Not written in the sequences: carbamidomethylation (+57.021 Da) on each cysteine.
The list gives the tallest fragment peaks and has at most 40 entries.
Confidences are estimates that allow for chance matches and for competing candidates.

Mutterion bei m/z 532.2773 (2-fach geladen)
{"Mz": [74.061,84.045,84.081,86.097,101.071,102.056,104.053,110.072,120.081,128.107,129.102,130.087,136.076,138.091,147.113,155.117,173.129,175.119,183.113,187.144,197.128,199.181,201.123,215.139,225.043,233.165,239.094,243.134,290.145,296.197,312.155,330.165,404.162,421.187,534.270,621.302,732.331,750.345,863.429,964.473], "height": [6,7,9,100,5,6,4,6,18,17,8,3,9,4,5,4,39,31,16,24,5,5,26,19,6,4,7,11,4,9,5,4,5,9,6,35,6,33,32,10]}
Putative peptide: VTLESLMDR, confident, 99%
PTMs: none | Formula: C44H78N12O16S | Calculated mass: 1062.5379 Da | Precursor error: +2.0 ppm
Peak assignments:
* 86.097 = L/I immonium
* 173.129 = a2
* 621.302 = y5
* 750.345 = y6
* 863.429 = y7
* 175.119 = y1
* 201.123 = b2
* 187.144 = TL-CO internal
* 215.139 = TL internal
* 183.113 = b2-H2O
* 243.134 = LE internal
* 964.473 = y8
* 421.187 = y3
* 296.197 = b3-H2O
* 84.045 = E-H2O immonium
* 732.331 = y6-H2O
* 102.056 = E immonium
* 74.061 = T immonium
* 534.270 = y4
* 312.155 = LES-H2O internal
* 404.162 = y3-NH3
* 197.128 = TL-H2O internal
* 104.053 = M immonium
* 290.145 = y2
* 330.165 = LES internal

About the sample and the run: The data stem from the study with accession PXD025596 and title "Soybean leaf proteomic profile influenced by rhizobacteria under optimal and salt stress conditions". Sampled organism(s): Glycine max. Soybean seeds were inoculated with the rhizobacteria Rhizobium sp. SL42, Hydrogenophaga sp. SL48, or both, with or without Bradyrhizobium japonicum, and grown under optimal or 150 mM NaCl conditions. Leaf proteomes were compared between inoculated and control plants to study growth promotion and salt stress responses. Conditions of this sample: material: leaf; setting: growth chamber, vermiculite; time: 28 days after planting. The digesting enzyme was trypsin. MS/MS acquired on Q Exactive HF.